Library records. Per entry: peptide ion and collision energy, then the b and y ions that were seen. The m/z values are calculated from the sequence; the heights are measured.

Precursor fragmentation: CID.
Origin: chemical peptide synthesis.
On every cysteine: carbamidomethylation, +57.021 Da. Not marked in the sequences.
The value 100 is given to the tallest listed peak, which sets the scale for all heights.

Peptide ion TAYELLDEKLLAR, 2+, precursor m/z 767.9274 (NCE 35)
246.156 5 y2
422.748 1 y7++
465.198 12 b4
479.290 4 y8++
532.269 2 b9++
535.832 19 y9++
578.282 15 b5
600.419 55 y5
681.885 100 y11++
691.366 8 b6
717.404 5 y12++
729.462 57 y6
806.393 11 b7
844.489 97 y7
935.436 7 b8
957.573 94 y8
1063.531 3 b9
1070.657 52 y9
1176.615 11 b10
1199.699 20 y10
1289.699 7 b11
1360.736 5 b12
1362.763 8 y11

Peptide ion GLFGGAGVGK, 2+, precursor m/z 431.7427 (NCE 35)
147.113 2 y1
171.113 18 b2
204.134 10 y2
273.156 13 y7++
303.203 2 y3
318.181 17 b3
346.690 100 y8++
360.224 5 y4
375.203 10 b4
403.232 6 y9++
488.283 14 y6
503.261 4 b6
545.304 47 y7
659.351 9 b8
692.373 73 y8
716.373 5 b9

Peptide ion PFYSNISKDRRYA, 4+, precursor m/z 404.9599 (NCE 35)
245.128 6 b2
283.164 18 y4++
299.163 3 y7+++
336.858 6 y8+++
340.677 3 y5++
408.192 2 b3
448.241 100 y7++
458.237 48 y11+++
495.224 4 b4
504.783 19 y8++
507.260 43 y12+++
509.928 5 b12+++
526.756 5 b9++
561.804 7 y9++
565.320 1 y4
605.320 19 y10++
609.267 11 b5
686.852 4 y11++

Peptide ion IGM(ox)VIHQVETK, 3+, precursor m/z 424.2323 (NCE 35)
171.113 2 b2
248.160 12 y2
318.148 1 b3
334.183 2 b6++
371.198 4 y6++
398.213 1 b7++
417.217 1 b4
447.747 1 b8++
476.271 2 y4
477.274 5 y8++
512.268 9 b9++
530.301 1 b5
550.792 16 y9++
579.303 100 y10++
604.330 2 y5
741.389 2 y6